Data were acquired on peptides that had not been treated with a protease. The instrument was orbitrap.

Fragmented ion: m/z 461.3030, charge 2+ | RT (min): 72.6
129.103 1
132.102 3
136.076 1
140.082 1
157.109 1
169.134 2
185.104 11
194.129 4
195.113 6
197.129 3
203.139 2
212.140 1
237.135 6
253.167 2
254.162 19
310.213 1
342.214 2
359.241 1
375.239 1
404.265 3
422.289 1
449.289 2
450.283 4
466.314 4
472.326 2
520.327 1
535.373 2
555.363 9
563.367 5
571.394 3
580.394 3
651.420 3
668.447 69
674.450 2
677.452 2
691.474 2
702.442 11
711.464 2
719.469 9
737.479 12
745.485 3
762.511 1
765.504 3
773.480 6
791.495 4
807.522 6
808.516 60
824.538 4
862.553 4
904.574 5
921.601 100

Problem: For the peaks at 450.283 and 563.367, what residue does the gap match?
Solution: The gap equals 113.084 and corresponds to leucine or isoleucine (L/I), which has a residue mass of 113.084.

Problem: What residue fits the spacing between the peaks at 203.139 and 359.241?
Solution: Gap: 156.102 | Match: arginine (R) | Residue mass: 156.101

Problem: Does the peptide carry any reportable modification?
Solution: Negative.

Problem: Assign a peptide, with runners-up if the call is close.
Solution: PRPVLRAL (99%)

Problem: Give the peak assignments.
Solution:
y1	132.102
y2	203.139
b2-NH3	237.135
b2	254.162
int PVL	310.213
y3-NH3	342.214
y3	359.241
y7-NH3²⁺	404.265
a4	422.289
b4	450.283
int RPVL	466.314
y4	472.326
a5	535.373
b5	563.367
y5	571.394
y6-NH3	651.420
y6	668.447
a6	691.474
b6-NH3	702.442
b6	719.469
b7-NH3	773.480
y7-NH3	807.522
p	921.601

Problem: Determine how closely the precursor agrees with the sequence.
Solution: With a calculated m/z of 461.3033, the error comes to -0.6 ppm.

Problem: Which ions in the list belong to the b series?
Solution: b2, b4, b5 and b6.

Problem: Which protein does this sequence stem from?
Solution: ATP-dependent RNA helicase DDX24 (DDX24, Q9GZR7), residues 200 to 207.